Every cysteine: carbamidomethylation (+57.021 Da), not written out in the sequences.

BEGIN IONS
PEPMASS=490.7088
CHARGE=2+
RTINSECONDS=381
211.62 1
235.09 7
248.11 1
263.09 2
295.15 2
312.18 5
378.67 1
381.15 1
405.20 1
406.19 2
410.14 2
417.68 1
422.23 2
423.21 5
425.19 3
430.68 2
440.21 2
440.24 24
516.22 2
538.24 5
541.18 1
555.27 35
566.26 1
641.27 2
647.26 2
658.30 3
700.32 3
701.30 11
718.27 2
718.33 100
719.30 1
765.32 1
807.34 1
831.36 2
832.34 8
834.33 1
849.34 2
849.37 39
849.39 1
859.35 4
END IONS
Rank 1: MMYDQHR
Conf.: firm
PTMs: none
Elemental formula: C40H61N13O12S2
Precursor error: +2.7 ppm
Bonds covered: 5 of 6
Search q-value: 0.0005
Precursor neutral mass: 979.403 Da
Identified fragments:
312.18,y2
440.24,y3
555.27,y4
718.33,y5
849.37,y6
425.19,y6^2
263.09,b2
541.18,b4
295.15,y2-NH3
422.23,y3-H2O
423.21,y3-NH3
538.24,y4-NH3
700.32,y5-H2O
701.30,y5-NH3
831.36,y6-H2O
832.34,y6-NH3
235.09,a2
381.15,int. DQH

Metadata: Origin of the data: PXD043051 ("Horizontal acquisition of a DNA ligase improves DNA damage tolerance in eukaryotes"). Sample organism: Adineta vaga. Recorded for this sample: material: whole animal soluble protein extract. Digested with trypsin. Instrument = timsTOF Pro.